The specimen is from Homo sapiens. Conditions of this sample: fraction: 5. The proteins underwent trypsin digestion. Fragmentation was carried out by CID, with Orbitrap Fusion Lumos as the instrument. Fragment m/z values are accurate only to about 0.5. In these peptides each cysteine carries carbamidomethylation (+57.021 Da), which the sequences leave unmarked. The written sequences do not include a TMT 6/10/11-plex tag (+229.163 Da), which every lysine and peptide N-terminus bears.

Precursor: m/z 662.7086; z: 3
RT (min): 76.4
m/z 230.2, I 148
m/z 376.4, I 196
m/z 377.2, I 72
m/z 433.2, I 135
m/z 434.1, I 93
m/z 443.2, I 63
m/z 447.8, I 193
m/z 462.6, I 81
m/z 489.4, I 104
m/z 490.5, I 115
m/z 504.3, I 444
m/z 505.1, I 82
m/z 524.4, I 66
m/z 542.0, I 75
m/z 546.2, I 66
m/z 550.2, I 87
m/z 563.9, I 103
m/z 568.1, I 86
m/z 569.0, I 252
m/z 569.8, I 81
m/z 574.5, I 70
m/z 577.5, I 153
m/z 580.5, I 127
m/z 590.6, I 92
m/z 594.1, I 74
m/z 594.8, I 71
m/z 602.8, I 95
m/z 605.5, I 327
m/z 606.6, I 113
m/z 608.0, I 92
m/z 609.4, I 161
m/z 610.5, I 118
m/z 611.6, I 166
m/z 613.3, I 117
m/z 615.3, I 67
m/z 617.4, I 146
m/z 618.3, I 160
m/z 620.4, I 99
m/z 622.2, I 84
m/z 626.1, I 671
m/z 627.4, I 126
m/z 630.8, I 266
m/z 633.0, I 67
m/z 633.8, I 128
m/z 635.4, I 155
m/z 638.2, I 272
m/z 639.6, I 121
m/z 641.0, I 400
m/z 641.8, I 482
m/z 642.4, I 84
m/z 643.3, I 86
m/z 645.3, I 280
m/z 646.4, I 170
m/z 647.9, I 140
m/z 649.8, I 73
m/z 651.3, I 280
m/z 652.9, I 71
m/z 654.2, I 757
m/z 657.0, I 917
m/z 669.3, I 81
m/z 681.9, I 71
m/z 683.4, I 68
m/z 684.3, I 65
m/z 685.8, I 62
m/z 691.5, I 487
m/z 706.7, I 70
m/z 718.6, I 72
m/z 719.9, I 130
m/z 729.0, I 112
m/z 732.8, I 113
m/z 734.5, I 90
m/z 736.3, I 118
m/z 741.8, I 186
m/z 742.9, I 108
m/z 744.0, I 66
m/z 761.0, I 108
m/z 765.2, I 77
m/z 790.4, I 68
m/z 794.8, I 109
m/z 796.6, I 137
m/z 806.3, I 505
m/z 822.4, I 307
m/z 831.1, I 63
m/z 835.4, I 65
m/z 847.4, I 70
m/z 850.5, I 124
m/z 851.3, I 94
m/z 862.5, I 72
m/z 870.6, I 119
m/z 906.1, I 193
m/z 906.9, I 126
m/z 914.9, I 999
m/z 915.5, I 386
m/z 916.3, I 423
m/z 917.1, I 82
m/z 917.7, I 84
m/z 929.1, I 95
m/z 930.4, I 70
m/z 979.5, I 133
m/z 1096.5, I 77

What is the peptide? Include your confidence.
1) KFCLENMTQK - almost certain

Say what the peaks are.
mz,ion
376.4,y_1 +K
504.3,y_2 +Q
605.5,y_3 +T
736.3,y_4 +M
850.5,y_5 +N
979.5,y_6 +E
490.5,y_6^2+
734.5,b_2 +KF
447.8,b_3^2+ +C
569.0,b_5^2+ +LE
626.1,b_6^2+ +N
691.5,b_7^2+ +M
806.3,b_9^2+ +TQ
718.6,y_4-18
706.7,a_2
657.0,prec-18^3+
377.2,y_1 isotope
606.6,y_3 isotope

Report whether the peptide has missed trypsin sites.
1; cleavage was missed after K1.

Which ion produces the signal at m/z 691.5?
The peak at m/z 691.5 is the ion b_7^2+, which here means the first 7 residues (KFCLENM), charge 2+.

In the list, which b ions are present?
b2, b3, b5, b6, b7 and b9.

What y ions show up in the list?
y1, y2, y3, y4, y5 and y6.